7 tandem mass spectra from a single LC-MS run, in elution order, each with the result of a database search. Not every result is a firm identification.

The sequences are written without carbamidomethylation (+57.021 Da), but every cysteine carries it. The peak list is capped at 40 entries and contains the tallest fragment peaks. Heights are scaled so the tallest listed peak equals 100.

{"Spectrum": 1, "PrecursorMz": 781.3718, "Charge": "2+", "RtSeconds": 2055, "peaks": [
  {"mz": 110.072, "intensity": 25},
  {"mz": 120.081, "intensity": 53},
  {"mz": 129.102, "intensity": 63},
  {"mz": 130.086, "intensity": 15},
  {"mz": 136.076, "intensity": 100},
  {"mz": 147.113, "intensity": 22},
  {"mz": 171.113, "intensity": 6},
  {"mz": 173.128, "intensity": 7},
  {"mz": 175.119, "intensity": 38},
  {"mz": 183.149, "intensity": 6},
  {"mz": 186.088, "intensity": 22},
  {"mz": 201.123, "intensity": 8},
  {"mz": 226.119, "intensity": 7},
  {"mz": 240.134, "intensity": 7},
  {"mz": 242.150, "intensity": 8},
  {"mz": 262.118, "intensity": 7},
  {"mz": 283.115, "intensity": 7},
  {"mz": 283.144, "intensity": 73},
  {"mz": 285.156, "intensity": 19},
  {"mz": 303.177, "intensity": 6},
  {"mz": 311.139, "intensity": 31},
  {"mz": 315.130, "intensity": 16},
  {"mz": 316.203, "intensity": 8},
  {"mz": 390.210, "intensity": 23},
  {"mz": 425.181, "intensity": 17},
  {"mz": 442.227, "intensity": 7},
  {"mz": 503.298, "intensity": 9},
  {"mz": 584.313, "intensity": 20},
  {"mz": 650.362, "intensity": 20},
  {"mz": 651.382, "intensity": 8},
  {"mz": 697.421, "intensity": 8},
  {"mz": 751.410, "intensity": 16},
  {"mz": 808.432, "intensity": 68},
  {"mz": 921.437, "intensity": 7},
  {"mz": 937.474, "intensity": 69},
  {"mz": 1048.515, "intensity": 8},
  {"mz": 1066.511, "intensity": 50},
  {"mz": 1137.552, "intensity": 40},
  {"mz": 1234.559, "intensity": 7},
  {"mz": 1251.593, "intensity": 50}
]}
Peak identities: 175.119 = y1, 303.177 = y2, 390.210 = y3, 503.298 = y4, 650.362 = y5, 751.410 = y6, 808.432 = y7, 937.474 = y8, 1066.511 = y9, 1137.552 = y10, 1251.593 = y11, 311.139 = b2, 425.181 = b3, 1048.515 = y9-H2O, 1234.559 = y11-NH3, 283.144 = a2, 173.128 = int LS-CO, 186.088 = int NA, 201.123 = int LS, 262.118 = int FN, 315.130 = int NAE, 120.081 = imm. F, 136.076 = imm. Y
First choice: YFNAEEGTFLSQR (99%)
Precursor mass error: +5.2 ppm; Intensity explained: 75%; Bond coverage: 11 of 12; Observed mass: 1560.729 Da

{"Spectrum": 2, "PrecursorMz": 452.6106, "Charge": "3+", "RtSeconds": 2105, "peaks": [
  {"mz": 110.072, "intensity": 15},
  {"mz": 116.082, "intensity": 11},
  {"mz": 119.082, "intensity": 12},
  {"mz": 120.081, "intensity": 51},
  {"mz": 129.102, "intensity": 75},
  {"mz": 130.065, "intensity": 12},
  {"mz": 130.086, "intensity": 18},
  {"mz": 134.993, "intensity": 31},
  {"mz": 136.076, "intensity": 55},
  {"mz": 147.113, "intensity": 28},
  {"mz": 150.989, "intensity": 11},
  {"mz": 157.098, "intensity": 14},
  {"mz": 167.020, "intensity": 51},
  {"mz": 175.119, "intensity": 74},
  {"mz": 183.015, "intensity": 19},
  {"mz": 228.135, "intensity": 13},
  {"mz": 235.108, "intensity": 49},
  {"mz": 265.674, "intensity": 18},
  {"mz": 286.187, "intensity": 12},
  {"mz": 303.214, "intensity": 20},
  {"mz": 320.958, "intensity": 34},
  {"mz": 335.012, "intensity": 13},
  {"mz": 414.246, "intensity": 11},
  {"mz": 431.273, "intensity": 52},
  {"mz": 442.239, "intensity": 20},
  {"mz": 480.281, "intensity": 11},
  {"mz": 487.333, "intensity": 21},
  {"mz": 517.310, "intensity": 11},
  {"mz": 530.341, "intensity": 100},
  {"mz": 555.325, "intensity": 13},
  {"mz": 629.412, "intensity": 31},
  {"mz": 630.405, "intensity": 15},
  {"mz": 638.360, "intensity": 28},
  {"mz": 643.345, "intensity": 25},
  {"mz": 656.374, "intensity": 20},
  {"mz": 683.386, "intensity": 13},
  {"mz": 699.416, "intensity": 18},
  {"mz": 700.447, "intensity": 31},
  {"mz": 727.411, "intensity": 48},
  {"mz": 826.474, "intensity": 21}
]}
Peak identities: 147.113 = y1, 431.273 = y4, 530.341 = y5, 265.674 = y5^2, 629.412 = y6, 700.447 = y7, 656.374 = b6, 727.411 = b7, 826.474 = b8, 129.102 = y1-H2O, 130.086 = y1-NH3, 414.246 = y4-NH3, 638.360 = b6-H2O, 699.416 = a7
First choice: AVRLSEAVVARGK (90%)
Precursor mass error: +4.0 ppm; Intensity explained: 44%; Bond coverage: 5 of 12; Observed mass: 1354.810 Da

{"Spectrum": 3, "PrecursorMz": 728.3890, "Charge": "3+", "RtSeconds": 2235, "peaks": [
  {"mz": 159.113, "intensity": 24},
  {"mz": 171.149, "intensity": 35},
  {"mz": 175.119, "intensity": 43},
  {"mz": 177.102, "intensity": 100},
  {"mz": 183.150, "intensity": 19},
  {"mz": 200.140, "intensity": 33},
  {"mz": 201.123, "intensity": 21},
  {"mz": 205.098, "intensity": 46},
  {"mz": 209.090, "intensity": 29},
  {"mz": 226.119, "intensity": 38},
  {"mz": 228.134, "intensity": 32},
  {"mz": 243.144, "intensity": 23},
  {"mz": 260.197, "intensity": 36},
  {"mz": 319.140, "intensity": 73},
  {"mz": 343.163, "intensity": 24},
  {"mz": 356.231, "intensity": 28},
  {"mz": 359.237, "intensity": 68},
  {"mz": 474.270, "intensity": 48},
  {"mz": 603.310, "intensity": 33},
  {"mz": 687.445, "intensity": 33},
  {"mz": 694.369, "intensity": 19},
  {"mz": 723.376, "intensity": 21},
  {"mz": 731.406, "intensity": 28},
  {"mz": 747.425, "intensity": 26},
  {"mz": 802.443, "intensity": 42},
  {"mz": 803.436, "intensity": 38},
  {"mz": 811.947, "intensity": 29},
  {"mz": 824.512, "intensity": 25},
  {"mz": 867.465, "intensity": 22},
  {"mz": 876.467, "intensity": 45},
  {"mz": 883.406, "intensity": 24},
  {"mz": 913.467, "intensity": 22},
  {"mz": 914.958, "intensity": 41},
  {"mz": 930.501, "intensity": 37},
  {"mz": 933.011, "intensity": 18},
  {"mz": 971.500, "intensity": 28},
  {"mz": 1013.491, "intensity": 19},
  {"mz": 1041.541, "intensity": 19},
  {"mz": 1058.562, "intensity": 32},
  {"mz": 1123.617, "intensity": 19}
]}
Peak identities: 260.197 = y2, 687.445 = y6, 1123.617 = y10, 747.425 = y13^2, 811.947 = y14^2, 876.467 = y15^2, 933.011 = y16^2, 205.098 = b2, 319.140 = b3, 803.436 = y14-NH3^2, 867.465 = y15-H2O^2, 177.102 = a2
First choice: GFNLEELEKNNAHSIQVLK (99%)
Precursor mass error: +3.2 ppm; Intensity explained: 36%; Bond coverage: 8 of 18; Observed mass: 2182.145 Da

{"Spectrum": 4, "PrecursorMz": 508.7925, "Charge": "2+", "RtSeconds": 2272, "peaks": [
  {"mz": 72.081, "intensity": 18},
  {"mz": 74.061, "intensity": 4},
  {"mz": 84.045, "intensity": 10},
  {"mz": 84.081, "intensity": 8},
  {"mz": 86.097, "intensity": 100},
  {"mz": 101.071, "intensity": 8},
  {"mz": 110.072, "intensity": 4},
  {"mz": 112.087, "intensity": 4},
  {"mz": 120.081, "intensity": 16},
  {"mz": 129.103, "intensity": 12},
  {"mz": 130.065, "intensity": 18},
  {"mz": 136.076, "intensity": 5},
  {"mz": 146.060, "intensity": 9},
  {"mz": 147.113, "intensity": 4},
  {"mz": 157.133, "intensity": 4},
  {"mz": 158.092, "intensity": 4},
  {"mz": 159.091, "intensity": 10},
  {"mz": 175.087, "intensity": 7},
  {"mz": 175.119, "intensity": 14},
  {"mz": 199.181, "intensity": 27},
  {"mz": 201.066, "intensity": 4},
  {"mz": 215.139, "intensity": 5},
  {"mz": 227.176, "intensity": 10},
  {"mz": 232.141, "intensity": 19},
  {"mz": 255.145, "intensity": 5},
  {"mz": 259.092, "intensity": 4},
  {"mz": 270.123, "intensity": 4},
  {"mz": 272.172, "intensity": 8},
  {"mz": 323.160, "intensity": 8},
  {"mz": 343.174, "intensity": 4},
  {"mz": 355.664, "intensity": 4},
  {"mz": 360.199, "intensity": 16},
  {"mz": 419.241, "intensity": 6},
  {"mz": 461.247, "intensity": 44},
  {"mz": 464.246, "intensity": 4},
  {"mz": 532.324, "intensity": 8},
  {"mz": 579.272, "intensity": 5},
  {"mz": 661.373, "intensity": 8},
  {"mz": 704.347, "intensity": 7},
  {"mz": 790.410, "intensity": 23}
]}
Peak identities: 175.119 = y1, 272.172 = y2, 419.241 = y3, 532.324 = y4, 661.373 = y5, 790.410 = y6, 227.176 = b2, 158.092 = y1-NH3, 255.145 = y2-NH3, 199.181 = a2, 259.092 = int EE, 84.045 = imm. E-H2O, 86.097 = imm. L/I, 112.087 = imm. R-NH3, 120.081 = imm. F
First choice: LLEEIFPR (95%)
Precursor mass error: +0.2 ppm; Intensity explained: 51%; Bond coverage: 6 of 7; Observed mass: 1015.570 Da

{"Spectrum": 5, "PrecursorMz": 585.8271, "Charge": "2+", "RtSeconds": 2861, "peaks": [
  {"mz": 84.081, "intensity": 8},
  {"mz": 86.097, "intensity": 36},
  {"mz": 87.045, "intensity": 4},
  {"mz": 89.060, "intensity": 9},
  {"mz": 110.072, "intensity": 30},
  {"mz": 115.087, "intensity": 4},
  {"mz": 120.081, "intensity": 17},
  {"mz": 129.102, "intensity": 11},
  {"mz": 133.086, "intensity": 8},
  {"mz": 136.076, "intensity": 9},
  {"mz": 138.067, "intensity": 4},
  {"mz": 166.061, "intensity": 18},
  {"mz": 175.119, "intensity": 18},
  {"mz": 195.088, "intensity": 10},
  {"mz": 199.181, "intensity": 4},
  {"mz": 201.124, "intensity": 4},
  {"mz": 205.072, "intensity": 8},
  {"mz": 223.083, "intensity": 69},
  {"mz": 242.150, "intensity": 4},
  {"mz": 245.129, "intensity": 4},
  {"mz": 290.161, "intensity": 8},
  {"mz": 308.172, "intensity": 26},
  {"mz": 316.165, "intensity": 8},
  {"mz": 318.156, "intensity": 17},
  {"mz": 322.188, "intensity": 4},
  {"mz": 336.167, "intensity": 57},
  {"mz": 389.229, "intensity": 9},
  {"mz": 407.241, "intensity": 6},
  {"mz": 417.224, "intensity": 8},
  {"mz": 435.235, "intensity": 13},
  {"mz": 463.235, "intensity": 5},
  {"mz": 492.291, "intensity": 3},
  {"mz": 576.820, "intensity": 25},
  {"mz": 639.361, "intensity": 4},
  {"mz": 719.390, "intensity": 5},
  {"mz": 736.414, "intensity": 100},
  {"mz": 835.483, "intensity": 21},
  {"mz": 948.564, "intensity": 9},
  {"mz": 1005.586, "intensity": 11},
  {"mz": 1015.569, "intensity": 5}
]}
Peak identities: no assignments
First choice: no peptide assigned
Observed mass: 1169.640 Da

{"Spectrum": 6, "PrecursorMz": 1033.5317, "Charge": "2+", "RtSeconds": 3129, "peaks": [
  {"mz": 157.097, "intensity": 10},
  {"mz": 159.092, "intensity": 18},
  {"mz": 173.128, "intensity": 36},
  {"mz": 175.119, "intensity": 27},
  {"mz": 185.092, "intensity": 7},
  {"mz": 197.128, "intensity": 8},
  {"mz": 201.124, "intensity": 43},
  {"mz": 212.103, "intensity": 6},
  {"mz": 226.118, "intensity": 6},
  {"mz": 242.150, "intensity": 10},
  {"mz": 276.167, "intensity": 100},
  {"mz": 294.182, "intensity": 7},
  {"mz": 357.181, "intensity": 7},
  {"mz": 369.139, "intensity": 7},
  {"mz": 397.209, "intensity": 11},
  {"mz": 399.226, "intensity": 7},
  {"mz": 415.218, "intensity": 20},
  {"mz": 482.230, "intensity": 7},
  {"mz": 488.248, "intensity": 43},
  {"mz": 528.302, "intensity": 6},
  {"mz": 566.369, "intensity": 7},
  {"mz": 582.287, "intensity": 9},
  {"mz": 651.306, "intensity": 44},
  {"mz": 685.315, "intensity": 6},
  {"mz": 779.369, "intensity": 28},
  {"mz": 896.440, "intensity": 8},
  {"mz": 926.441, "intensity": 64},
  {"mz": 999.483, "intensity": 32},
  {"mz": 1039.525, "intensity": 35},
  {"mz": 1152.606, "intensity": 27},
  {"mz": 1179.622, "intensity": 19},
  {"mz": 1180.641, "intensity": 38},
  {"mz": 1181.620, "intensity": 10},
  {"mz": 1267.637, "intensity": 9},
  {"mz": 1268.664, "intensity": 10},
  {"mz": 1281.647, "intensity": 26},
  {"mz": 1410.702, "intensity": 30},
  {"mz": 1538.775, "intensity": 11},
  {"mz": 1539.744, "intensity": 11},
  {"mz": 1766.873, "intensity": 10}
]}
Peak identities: 175.119 = y1, 276.167 = y2, 488.248 = y4, 651.306 = y5, 779.369 = y6, 926.441 = y7, 1039.525 = y8, 1152.606 = y9, 1281.647 = y10, 1410.702 = y11, 1766.873 = y14, 201.124 = b2, 415.218 = b4, 528.302 = b5, 397.209 = b4-H2O, 896.440 = b8-H2O, 173.128 = a2, 242.150 = int LQ
First choice: SLVDLQEELLFQYPDTR (99%)
Precursor mass error: +5.8 ppm; Intensity explained: 69%; Bond coverage: 14 of 16; Observed mass: 2065.049 Da

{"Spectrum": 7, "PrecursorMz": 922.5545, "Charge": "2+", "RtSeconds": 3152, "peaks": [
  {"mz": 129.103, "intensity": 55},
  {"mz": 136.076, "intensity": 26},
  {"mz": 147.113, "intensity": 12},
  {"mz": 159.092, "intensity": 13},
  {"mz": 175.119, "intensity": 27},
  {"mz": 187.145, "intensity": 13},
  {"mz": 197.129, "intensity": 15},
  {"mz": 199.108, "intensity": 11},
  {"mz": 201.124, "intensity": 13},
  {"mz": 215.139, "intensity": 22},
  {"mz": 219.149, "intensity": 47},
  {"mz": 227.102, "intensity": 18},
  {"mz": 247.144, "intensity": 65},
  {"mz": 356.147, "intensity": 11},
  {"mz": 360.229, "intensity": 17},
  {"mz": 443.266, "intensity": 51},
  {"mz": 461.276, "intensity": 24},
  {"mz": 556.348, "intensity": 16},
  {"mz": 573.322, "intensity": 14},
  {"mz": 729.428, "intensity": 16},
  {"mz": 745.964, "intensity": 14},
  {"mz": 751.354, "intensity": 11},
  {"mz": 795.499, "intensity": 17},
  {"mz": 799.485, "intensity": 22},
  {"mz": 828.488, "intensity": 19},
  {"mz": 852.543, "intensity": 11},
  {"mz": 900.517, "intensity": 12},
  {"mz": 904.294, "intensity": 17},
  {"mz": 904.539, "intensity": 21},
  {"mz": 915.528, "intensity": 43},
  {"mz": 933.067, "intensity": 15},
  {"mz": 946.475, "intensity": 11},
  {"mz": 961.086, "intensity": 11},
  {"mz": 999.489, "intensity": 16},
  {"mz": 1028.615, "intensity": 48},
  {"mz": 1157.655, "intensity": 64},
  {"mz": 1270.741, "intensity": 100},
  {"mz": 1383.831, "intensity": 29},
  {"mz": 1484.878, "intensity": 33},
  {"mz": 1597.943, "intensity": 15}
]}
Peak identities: 147.113 = y1, 573.322 = y5, 729.428 = y6, 828.488 = y7, 915.528 = y8, 1028.615 = y9, 1157.655 = y10, 1270.741 = y11, 1383.831 = y12, 1484.878 = y13, 1597.943 = y14, 799.485 = y14^2, 247.144 = b2, 360.229 = b3, 461.276 = b4, 129.103 = y1-H2O, 443.266 = b4-H2O, 556.348 = b5-H2O, 219.149 = a2, 187.145 = int LT-CO, 197.129 = int LT-H2O, 201.124 = int LS, 215.139 = int LT
First choice: FVLTILELSVRPSELK (99%)
Precursor mass error: +6.8 ppm; Intensity explained: 74%; Bond coverage: 11 of 15; Observed mass: 1843.094 Da

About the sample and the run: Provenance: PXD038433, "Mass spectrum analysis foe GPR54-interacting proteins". The sample was obtained from Mus musculus. Anti-Gpr54 co-IP from RAW264.7 whole-cell lysates; on-bead urea/DTT/iodoacetamide, trypsin digestion; nanoLC C18 (15 cm MagicC18) 100 min acetonitrile gradient; Q Exactive data-dependent top-10 MS/MS; Proteome Discoverer label-free search. Digested with trypsin. The fragmentation method was HCD, and the measurements were made on Q Exactive.